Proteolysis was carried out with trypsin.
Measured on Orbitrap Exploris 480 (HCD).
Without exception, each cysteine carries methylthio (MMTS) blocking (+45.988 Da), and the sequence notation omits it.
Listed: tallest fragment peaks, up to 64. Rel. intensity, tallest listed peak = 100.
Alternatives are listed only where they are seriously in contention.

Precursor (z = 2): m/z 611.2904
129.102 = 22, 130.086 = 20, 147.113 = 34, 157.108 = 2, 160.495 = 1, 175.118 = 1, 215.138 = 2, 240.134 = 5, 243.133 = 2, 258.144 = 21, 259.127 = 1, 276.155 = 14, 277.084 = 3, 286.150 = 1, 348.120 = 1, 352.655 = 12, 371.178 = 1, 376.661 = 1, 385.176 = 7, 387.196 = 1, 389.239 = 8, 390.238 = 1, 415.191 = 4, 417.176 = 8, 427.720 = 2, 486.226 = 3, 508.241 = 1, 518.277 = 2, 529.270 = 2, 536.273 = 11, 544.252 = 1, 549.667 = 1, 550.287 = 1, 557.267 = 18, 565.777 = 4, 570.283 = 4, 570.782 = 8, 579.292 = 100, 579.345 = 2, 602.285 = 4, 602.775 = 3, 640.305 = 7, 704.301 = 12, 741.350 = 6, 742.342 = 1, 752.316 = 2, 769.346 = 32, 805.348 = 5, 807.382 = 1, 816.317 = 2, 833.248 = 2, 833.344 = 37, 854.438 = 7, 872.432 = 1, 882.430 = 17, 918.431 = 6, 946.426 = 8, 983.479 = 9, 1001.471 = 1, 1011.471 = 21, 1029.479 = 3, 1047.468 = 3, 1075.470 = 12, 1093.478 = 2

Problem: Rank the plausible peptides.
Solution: REEAAM[+15.9949]ELEK 99%

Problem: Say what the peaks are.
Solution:
- 579.292: p-CH4SO^2
- 833.344: b7
- 147.113: y1
- 769.346: b7-CH4SO
- 129.102: y1-H2O
- 1011.471: b9-CH4SO
- 258.144: y2-H2O
- 130.086: y1-NH3
- 557.267: b5
- 882.430: b8-CH4SO
- 276.155: y2
- 352.655: b6^2
- 704.301: b6
- 1075.470: b9
- 417.176: b7^2
- 946.426: b8
- 389.239: y3
- 640.305: b6-CH4SO
- 918.431: a8
- 805.348: a7
- 602.285: p-H2O^2
- 415.191: b3
- 486.226: b4
- 1047.468: y9-H2O
- 602.775: p-NH3^2
- 277.084: internal M[+15.9949]E
- 518.277: y4
- 243.133: internal EL
- 529.270: a5
- 215.138: internal EL-CO
- 816.317: b7-NH3
- 387.196: a3
- 872.432: y8-CH4SO
- 1001.471: y9-CH4SO
- 286.150: b2
- 348.120: internal AM[+15.9949]E
- 259.127: y2-NH3

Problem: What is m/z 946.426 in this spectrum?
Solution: m/z 946.426: b8, the first 8 residues (REEAAMEL), charge 1+.

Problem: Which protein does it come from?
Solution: EF-hand domain-containing protein (AXG93_4201s1330, A0A176WD80), residues 1135 to 1144; the same sequence is also encoded elsewhere (other genes: 1).